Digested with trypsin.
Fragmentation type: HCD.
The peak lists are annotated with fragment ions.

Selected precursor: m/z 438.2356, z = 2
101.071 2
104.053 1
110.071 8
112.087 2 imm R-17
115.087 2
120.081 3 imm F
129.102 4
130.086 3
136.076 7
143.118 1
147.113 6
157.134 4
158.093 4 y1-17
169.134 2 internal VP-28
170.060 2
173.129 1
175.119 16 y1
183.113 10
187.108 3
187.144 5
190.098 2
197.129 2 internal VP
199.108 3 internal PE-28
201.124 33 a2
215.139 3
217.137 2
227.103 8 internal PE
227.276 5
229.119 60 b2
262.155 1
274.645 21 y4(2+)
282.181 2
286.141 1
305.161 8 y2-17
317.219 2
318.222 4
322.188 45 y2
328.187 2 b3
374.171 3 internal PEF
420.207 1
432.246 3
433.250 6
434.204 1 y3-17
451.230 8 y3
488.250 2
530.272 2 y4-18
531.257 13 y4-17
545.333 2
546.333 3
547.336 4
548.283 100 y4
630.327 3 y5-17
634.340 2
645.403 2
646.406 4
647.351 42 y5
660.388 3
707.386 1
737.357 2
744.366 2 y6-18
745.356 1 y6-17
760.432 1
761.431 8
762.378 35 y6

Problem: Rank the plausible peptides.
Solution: {"IDVPEFR": "99%"}

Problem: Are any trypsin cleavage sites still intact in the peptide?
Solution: No missed sites.

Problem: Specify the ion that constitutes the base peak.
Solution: m/z 548.283 represents y4, namely the last 4 residues (PEFR), charge 1+.